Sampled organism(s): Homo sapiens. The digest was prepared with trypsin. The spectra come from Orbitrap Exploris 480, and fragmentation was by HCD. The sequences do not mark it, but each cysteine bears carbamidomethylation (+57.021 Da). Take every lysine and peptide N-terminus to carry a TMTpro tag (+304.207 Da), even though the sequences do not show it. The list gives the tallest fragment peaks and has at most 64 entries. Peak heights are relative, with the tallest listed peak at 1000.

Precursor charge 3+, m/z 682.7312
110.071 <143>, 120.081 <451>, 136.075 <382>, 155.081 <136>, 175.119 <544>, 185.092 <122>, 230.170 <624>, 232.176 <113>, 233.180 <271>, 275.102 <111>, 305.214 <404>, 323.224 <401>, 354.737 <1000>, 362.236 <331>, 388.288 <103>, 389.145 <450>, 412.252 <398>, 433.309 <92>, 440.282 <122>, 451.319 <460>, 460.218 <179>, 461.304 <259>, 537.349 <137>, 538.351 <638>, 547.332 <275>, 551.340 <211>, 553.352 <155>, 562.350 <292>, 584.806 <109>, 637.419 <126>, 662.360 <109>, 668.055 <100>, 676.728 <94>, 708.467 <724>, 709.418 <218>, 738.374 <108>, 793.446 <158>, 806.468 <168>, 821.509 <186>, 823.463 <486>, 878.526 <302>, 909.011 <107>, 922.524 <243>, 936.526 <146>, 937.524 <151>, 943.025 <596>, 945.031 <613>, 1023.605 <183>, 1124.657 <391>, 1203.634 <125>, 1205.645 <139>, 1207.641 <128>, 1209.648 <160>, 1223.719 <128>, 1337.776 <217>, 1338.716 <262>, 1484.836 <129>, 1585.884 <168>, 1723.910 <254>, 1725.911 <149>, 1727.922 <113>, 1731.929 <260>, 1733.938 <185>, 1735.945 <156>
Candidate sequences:
1) GVTFNVTTVDTKR, high
Elemental formula: C78[13C]14H154N20[15N]4O27
Theoretical neutral mass: 2045.1766 Da
Precursor mass error: -2.4 ppm
Intensity explained: 43%
Bond coverage: 10 of 12
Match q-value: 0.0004
Precursor neutral mass: 2045.172 Da
Residues the ladder does not order: T8-V9, T11-K12
Fragment ions: y3++ 354.74, y3+ 708.47, y1+ 175.12, b5+ 823.46, F immonium 120.08, tag ion 305.21, y4++ 412.25, y7+ 1124.66, b1+ 362.24, b3+ 562.35, b10+ 1338.72, b2+ 461.30, b6+ 922.52, b4+ 709.42, y9+ 1337.78, y6+ 1023.61, y11+ 1585.88, y4-NH3+ 806.47, y11++ 793.45, y10+ 1484.84, precursor-H2O+++ 676.73, a2+ 433.31